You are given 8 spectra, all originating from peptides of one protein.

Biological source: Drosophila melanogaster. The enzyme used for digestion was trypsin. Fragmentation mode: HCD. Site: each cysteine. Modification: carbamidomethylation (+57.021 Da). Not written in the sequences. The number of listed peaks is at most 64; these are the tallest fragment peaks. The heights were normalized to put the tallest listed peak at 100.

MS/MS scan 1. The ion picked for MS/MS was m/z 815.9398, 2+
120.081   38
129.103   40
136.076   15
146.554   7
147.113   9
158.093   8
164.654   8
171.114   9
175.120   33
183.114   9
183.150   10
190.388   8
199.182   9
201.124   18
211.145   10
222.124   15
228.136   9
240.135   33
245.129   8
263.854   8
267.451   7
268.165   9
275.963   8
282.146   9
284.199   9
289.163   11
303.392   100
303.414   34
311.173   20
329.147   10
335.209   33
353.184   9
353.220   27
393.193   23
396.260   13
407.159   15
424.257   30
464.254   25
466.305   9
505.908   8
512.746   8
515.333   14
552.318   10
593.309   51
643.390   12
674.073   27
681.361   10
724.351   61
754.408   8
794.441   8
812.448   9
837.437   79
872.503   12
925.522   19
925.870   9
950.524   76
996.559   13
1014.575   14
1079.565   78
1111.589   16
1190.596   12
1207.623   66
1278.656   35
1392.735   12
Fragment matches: y1 175.12 | y3 393.19 | y5 593.31 | y6 724.35 | y7 837.44 | y8 950.52 | y9 1079.57 | y10 1207.62 | y11 1278.66 | b2 240.14 | b3 353.22 | b4 424.26 | b5 552.32 | b6 681.36 | b7 794.44 | y1-NH3 158.09 | y10-NH3 1190.60 | b2-H2O 222.12 | b3-H2O 335.21 | a4 396.26 | internal-SL-H2O 183.11 | internal-SL 201.12 | internal-AQE 329.15
Possible peptides:
- (-17.03)-QKLAQELLMSLSMR: 99%

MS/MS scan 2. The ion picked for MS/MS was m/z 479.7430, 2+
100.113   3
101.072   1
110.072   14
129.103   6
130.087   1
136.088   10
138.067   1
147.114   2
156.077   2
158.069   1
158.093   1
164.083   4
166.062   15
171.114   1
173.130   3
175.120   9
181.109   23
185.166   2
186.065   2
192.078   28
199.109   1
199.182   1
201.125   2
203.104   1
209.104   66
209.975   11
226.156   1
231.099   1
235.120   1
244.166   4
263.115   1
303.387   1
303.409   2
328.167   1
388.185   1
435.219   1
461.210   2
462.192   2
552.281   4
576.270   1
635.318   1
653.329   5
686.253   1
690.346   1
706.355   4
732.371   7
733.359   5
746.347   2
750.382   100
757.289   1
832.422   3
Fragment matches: y1 175.12 | y4 552.28 | y5 653.33 | y6 750.38 | b2 209.10 | b6++ 328.17 | y1-NH3 158.09 | y3-NH3 388.19 | y5-H2O 635.32 | y6-H2O 732.37 | y6-NH3 733.36 | y7-H2O++ 435.22 | a2 181.11 | internal-PT-CO 171.11 | internal-PT 199.11 | internal-TE-CO 203.10 | internal-TE 231.10 | internal-HP 235.12 | internal-PTFTE 576.27 | Imm-H 110.07
Possible peptides:
- AHPTFTER: 99%

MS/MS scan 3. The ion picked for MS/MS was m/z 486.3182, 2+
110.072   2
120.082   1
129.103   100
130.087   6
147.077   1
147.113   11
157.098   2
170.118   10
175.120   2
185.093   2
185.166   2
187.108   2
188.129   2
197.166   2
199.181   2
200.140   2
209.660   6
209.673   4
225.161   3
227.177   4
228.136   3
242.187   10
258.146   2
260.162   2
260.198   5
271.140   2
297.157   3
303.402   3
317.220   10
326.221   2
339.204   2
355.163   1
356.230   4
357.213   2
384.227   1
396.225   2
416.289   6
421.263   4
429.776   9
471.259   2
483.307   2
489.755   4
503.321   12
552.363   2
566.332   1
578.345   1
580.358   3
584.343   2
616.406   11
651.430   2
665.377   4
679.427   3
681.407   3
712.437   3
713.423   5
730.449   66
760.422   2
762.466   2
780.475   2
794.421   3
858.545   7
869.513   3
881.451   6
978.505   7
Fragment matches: y1 147.11 | y2 260.20 | y3 317.22 | y4 416.29 | y5 503.32 | y6 616.41 | y7 730.45 | y8 858.55 | y8++ 429.78 | b2 242.19 | b3 356.23 | b7 712.44 | y1-H2O 129.10 | y1-NH3 130.09 | y7-NH3 713.42 | y7-NH3++ 357.21 | y8-NH3++ 421.26 | b2-NH3 225.16 | b3-NH3 339.20 | internal-VG 157.10 | internal-SV 187.11 | internal-NL-CO 200.14 | internal-NL 228.14
Possible peptides:
- LKNLSVGLK: 99%

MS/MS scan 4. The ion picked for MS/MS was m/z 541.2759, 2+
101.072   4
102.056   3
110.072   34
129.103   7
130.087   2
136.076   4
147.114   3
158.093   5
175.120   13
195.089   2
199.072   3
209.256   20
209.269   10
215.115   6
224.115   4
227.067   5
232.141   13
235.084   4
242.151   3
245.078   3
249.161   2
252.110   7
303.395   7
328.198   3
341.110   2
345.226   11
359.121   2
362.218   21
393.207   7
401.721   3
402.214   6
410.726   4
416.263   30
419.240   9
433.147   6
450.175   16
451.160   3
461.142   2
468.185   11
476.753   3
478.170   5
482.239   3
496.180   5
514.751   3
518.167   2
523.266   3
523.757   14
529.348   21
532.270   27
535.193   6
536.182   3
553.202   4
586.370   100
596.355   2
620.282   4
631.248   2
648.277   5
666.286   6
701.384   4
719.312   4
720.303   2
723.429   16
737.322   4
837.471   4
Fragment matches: y1 175.12 | y2 232.14 | y3 345.23 | y4 416.26 | y5 529.35 | y6 586.37 | y7 723.43 | y7++ 362.22 | y8 837.47 | y8++ 419.24 | y9++ 476.75 | b2 245.08 | b3 359.12 | b4 496.18 | b5 553.20 | b6 666.29 | b7 737.32 | y1-NH3 158.09 | y2-NH3 215.12 | y3-NH3 328.20 | y8-NH3++ 410.73 | b2-H2O 227.07 | b3-H2O 341.11 | b4-H2O 478.17 | b5-H2O 535.19 | b6-H2O 648.28 | b7-H2O 719.31 | b7-NH3 720.30 | a1 102.06 | a4 468.19 | precursor-H2O++ 532.27 | internal-HG 195.09 | internal-NH-CO 224.12 | internal-GLA 242.15 | internal-NH 252.11 | Imm-H 110.07
Possible peptides:
- EDNHGLALGR: 99%

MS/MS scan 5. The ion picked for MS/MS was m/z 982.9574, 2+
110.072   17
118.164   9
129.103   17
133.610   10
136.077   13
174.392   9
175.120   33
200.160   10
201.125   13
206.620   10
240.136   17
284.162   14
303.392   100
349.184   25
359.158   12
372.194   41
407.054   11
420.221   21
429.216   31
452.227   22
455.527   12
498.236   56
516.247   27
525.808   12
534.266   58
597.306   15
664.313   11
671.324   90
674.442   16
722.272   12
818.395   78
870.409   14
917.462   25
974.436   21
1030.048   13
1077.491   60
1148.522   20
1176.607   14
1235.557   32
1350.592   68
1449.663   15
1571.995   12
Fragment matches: y1 175.12 | y3 349.18 | y4 420.22 | y5 534.27 | y6 671.32 | y7 818.40 | y8 917.46 | y9 1077.49 | y10 1148.52 | y11 1235.56 | y12 1350.59 | y13 1449.66 | b3 372.19 | b4 429.22 | b5 516.25 | b5-H2O 498.24 | b6-H2O 597.31 | b9-H2O 870.41 | precursor-NH3++ 974.44 | internal-GSVD 359.16 | Imm-H 110.07
Possible peptides:
- (-17.03)-QFLGSVDSACVFHNASSR: 99%

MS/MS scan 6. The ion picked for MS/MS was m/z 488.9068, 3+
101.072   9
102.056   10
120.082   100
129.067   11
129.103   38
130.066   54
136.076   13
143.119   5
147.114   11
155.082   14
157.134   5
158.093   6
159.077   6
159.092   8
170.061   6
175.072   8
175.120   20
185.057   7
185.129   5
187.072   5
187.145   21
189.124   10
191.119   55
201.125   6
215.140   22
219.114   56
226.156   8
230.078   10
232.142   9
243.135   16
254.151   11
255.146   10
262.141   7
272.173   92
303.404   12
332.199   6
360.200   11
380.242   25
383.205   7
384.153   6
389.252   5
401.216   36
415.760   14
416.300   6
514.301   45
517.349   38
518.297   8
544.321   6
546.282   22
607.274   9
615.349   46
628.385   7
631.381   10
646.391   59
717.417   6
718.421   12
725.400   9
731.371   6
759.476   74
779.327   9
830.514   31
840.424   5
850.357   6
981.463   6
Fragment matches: y1 175.12 | y2 272.17 | y3 401.22 | y4 514.30 | y5 615.35 | b5 607.27 | b7 779.33 | b8 850.36 | y1-NH3 158.09 | y2-NH3 255.15 | y3-H2O 383.21 | y7-H2O 725.40 | y8-H2O 840.42 | b2-H2O 185.06 | a2 175.07 | Imm-E 102.06 | Imm-F 120.08
Possible peptides:
- DSKEFDGATLEPR: 99%

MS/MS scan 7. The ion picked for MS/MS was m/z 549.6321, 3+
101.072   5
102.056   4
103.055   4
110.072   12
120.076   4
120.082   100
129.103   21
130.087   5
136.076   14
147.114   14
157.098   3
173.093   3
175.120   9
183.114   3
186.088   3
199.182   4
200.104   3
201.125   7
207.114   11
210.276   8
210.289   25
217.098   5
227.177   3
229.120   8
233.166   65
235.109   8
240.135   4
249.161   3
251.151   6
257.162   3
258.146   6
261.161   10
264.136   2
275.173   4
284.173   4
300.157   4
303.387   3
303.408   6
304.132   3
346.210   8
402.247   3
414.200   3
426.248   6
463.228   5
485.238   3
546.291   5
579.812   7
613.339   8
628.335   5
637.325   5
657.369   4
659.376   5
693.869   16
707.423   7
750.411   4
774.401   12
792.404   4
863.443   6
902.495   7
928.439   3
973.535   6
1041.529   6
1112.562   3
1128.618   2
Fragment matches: y1 147.11 | y2 275.17 | y3 346.21 | y5 546.29 | y6 659.38 | y7 774.40 | y8 902.50 | y9 973.54 | y11++ 579.81 | y12++ 637.33 | y13++ 693.87 | y14++ 750.41 | b2 261.16 | y1-H2O 129.10 | y1-NH3 130.09 | y2-H2O 257.16 | y2-NH3 258.15 | a2 233.17 | internal-AN 186.09 | internal-IL-CO 199.18 | internal-AQ 200.10 | internal-LD-CO 201.13 | internal-IL 227.18 | internal-LD 229.12 | internal-LDA 300.16 | internal-LDAN 414.20 | Imm-Q 101.07 | Imm-E 102.06 | Imm-F 120.08
Possible peptides:
- FILDANAKDLAEAQK: 99%

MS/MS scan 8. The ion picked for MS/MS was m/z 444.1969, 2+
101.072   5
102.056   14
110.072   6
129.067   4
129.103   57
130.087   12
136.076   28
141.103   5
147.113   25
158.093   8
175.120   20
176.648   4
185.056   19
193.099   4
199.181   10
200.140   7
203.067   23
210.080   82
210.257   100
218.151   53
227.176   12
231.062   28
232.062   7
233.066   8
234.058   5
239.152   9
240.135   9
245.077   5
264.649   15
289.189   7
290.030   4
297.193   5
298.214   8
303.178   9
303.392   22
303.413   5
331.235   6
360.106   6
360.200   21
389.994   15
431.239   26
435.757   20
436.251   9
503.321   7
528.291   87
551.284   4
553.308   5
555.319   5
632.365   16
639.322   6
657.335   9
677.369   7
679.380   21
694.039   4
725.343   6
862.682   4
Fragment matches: y1 175.12 | y3 303.18 | y4 360.20 | y5 431.24 | y6 528.29 | y6++ 264.65 | y7 657.34 | b2 231.06 | b3 360.11 | y1-NH3 158.09 | y7-H2O 639.32 | a2 203.07 | Imm-E 102.06
Possible peptides:
- DDEPAGGAR: 99%

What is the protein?
Delta-1-pyrroline-5-carboxylate synthase (P5CS, Q9VNW6).

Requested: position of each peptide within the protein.
AHPTFTER (43-50), EDNHGLALGR (71-80), QKLAQELLMSLSMR (111-124), DSKEFDGATLEPR (131-143), DDEPAGGAR (217-225), FILDANAKDLAEAQK (387-401), LKNLSVGLK (419-427), QFLGSVDSACVFHNASSR (695-712).

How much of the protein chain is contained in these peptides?
12% (96 of 776 residues).